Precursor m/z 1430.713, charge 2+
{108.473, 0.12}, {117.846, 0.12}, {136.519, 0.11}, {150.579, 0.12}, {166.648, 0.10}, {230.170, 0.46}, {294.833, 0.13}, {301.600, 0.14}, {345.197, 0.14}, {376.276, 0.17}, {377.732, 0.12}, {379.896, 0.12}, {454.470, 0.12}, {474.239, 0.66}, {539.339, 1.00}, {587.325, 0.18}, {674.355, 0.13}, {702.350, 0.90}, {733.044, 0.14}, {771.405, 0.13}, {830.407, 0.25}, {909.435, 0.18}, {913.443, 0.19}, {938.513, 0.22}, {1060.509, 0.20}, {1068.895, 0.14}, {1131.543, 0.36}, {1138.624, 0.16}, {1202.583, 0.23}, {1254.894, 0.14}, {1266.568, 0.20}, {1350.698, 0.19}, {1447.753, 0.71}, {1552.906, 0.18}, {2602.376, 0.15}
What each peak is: intact tag at 230.170 | b1 at 345.197 | y1 at 376.276 | b2 at 474.239 | y2 at 539.339 | b3 at 587.325 | a4 at 674.355 | b4 at 702.350 | b5 at 830.407 | b6-64 at 913.443 | y6 at 938.513 | b7-64 at 1060.509 | b8-64 at 1131.543 | y8 at 1138.624 | b9-64 at 1202.583 | y10 at 1350.698 | y11 at 1447.753
Top candidate: [TMT6plex]-DEIDQM[Oxidation]FAAFPPDVTGNLDYK[TMT6plex]
How sure: 0.99
Theoretical neutral mass: 2859.4043 Da; Matched intensity: 71%; Organism: Oryctolagus cuniculus; Neutral mass: 2859.411 Da; Order taken from the database: M6-F10, P12-D13, V14-T15, G16-D19

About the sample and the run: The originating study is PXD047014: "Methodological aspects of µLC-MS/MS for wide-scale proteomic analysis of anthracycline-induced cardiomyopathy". Sample from Oryctolagus cuniculus. Sample details: strain: New Zealand White; material: left ventricular myocardium; tmt channels: daunorubicin-treated and saline control, 3 animals each. Proteolysis: trypsin. Instrument: Q Exactive, HCD.